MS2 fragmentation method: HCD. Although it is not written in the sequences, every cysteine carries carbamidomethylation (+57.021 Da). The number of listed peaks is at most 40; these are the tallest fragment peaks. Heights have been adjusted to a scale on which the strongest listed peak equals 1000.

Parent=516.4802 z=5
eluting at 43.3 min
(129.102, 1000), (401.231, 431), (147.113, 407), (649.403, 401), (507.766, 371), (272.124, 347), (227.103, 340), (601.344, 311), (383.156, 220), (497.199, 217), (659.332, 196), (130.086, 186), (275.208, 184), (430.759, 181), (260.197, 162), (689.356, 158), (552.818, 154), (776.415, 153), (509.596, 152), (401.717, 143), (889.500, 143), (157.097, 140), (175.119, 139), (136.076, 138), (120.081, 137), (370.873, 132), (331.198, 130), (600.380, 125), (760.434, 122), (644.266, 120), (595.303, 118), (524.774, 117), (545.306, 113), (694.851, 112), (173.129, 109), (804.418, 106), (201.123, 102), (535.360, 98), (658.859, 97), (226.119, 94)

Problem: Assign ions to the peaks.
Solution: 129.102 a1, 130.086 y1-NH3, 136.076 immonium Y, 147.113 y1, 157.097 b1, 173.129 internal-SL-CO, 201.123 internal-SL, 260.197 y2, 272.124 b2, 331.198 y6²⁺, 401.231 y11³⁺, 524.774 b8²⁺, 552.818 y10²⁺, 601.344 y11²⁺, 658.859 y12²⁺, 689.356 b11²⁺, 776.415 y7, 889.500 y8

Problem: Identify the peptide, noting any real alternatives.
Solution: [Carbamyl]-LDKIRYESLTDPSKLDSGKELK
Match confidence: 99%
Alternatives: none

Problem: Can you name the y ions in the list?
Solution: y1, y2, y6, y7, y8, y10, y11 and y12.

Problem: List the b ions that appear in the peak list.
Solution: b1, b2, b8 and b11.

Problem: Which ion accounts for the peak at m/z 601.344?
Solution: m/z 601.344 represents y11²⁺, namely the last 11 residues (PSKLDSGKELK), charge 2+.

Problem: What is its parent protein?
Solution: Heat shock protein HSP 90-beta (HSP90AB1, P08238), residues 51 to 72; it is shared, with other genes numbering 2.